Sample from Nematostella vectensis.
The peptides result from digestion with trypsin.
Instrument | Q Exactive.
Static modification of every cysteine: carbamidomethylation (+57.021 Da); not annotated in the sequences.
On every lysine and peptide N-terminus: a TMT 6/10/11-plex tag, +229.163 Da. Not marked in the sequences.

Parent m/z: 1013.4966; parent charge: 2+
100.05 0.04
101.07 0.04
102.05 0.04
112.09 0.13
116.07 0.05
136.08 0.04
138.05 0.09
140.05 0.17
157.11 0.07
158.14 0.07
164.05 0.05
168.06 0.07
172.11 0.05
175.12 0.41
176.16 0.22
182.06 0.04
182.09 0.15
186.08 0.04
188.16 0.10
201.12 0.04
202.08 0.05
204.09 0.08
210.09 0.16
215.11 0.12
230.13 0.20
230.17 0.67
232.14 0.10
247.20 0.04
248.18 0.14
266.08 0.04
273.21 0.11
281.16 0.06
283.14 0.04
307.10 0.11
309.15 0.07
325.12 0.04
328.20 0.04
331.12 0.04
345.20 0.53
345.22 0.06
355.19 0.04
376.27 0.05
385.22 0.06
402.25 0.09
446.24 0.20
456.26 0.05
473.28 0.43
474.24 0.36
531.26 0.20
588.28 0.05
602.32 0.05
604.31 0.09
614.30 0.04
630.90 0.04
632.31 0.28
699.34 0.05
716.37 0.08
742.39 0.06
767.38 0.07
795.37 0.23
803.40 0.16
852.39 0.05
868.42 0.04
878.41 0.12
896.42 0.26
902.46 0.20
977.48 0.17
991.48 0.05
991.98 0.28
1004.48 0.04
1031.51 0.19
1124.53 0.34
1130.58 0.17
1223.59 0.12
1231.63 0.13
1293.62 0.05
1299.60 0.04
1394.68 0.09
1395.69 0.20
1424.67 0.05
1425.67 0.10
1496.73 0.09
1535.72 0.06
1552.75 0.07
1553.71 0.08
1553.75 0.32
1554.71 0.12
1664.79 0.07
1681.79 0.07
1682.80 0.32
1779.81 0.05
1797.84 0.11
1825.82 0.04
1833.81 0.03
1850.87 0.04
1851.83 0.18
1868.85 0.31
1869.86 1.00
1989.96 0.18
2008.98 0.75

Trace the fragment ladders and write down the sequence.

Neutral precursor mass: 2024.979 Da, from m/z 1013.4966 at charge 2+.

y ions read from the C-terminal end; the starting point is water plus a proton (19.018):
y1 175.12: +156.10 = R
y2 232.14: +57.02 = G
y3 345.22: +113.08 = L/I
y4 402.25: +57.03 = G
y5 473.28: +71.03 = A
y6 602.32: +129.04 = E
y7 716.37: +114.05 = N
y8 803.40: +87.03 = S
y9 902.46: +99.06 = V
y10 1031.51: +129.05 = E
y11 1130.58: +99.07 = V
y12 1231.63: +101.05 = T
y13 1394.68: +163.05 = Y
y15 1552.75: +158.07 = tentatively A + S, or G + T, order unknown
What remains between the final y ion and the whole peptide (MH+)? 473.24 = tentatively D + E, or M(+15.99) + P, after taking off the terminal +229.16, order unknown

The b series is read from the N-terminus and starts from a proton (1.007):
b1 345.20: +344.19 = D with the terminal +229.16
b2 474.24: +129.04 = E
b3 531.26: +57.02 = G
b4 632.31: +101.05 = T
b5 795.37: +163.06 = Y
b6 896.42: +101.05 = T
b8 1124.53: +228.11 = tentatively D + L/I, or E + V, or M + P, order unknown
b9 1223.59: +99.06 = V
b11 1424.67: +201.08 = tentatively N + S, order unknown
b12 1553.71: +129.04 = E

DEGTYTVEVSNEAGLGR, calculated mass 2024.985 Da, is the peptide that was matched. The ladders do not distinguish L from I.

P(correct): 0.99
Peak identities: 102.05 -> E immonium, 112.09 -> R-NH3 immonium, 136.08 -> Y immonium, 157.11 -> y1-H2O, 175.12 -> y1, 201.12 -> int TV, 202.08 -> int SN, 215.11 -> y2-NH3, 230.17 -> intact tag, 232.14 -> y2, 328.20 -> y3-NH3, 331.12 -> int SNE, 345.20 -> b1, 345.22 -> y3, 385.22 -> y4-NH3, 402.25 -> y4, 446.24 -> a2, 456.26 -> y5-NH3, 473.28 -> y5, 474.24 -> b2, 531.26 -> b3, 602.32 -> y6, 604.31 -> a4, 614.30 -> b4-H2O, 632.31 -> b4, 699.34 -> y7-NH3, 716.37 -> y7, 767.38 -> a5, 795.37 -> b5, 803.40 -> y8, 868.42 -> a6, 878.41 -> b6-H2O, 896.42 -> b6, 902.46 -> y9, 977.48 -> b7-H2O, 1031.51 -> y10, 1124.53 -> b8, 1130.58 -> y11, 1223.59 -> b9, 1231.63 -> y12, 1394.68 -> y13, 1424.67 -> b11, 1552.75 -> y15, 1553.71 -> b12, 1554.71 -> b12 iso1, 1664.79 -> y16-NH3